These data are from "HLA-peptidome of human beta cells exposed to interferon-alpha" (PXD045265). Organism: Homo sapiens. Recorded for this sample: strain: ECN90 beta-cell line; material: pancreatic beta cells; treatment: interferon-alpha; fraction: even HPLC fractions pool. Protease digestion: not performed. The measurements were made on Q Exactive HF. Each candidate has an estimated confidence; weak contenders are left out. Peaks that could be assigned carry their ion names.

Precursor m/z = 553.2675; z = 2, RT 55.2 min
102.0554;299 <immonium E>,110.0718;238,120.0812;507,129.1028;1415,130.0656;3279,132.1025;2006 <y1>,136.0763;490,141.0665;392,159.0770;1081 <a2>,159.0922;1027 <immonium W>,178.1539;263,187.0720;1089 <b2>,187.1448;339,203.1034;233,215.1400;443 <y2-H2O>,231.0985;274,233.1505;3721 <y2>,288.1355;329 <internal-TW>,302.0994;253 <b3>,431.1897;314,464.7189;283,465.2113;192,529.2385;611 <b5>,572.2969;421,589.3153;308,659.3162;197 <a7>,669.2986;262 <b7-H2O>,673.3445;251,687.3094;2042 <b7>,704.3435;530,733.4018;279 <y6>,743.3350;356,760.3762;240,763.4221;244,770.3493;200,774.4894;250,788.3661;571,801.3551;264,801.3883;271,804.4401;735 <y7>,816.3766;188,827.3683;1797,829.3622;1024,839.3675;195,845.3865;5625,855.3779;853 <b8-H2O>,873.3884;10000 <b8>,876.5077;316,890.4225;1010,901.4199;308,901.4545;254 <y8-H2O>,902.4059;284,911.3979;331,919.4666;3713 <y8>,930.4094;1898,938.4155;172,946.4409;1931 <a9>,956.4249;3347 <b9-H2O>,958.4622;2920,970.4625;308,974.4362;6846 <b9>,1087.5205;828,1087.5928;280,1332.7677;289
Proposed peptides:
#1 GEDARGTWTL (prob. 0.99)
Modified residues: none
Explained intensity: 58%
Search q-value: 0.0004
From protein: Neuroendocrine convertase 2 (PCSK2, P16519)
Location: 561-570
Order taken from the database: G1-E2, G6-T7